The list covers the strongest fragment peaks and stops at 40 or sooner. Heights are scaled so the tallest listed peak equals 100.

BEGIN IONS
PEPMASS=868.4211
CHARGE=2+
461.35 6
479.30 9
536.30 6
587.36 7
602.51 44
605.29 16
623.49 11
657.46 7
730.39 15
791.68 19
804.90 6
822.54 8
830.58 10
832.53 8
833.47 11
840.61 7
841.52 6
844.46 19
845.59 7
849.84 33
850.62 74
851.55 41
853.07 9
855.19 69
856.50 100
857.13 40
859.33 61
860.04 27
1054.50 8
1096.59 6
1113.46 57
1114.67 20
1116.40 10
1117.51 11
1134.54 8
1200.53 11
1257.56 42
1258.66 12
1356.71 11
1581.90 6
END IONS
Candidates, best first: unknown
Precursor neutral mass: 1734.828 Da

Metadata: The sample is from Homo sapiens. Isolated adhesion complexes digested to peptides; nanoACQUITY UPLC with 0.1% formic acid/acetonitrile gradient, LTQ-Orbitrap XL, Orbitrap MS at 30,000 resolution, top-12 ion trap MS/MS, dynamic exclusion. The sample: strain: BT474; material: isolated integrin-associated adhesion complexes. Fragment tolerance: 0.5 m/z.